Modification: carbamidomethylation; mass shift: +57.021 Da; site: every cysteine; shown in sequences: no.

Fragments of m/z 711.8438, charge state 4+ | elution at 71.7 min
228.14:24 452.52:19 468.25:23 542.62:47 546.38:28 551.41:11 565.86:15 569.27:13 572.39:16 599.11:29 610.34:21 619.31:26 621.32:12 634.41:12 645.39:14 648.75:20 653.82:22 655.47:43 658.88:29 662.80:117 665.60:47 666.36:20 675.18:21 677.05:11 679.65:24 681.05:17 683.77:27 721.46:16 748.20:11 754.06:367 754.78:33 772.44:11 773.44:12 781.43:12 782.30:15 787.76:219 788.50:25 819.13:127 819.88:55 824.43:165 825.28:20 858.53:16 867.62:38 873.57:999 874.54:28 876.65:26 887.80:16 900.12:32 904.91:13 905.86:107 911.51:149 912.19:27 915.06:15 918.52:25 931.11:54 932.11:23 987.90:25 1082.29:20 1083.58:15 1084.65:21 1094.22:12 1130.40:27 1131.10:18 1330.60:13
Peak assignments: b2 = 228.14; y14+++ = 546.38; y17+++ = 658.88; y20+++ = 754.06; y14++ = 819.13; y22+++ = 824.43; y23+++ = 873.57; b17-NH3++ or y24-NH3+++ = 905.86; y24+++ = 911.51; y16++ = 931.11
Best candidate: INFQT[-18.0106]PGMLSHPPIPITDMAEHMER (75%)

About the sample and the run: The study's record names Mus musculus and Rattus norvegicus. The sample: material: brain membrane fraction; treatment: affinity purification with anti-PTPRS; method: Orbitrap Elite, CID top10. The enzyme used for digestion was trypsin. Precursors were fragmented using CID. Fragments were measured at unit resolution, so match them within 0.5 m/z.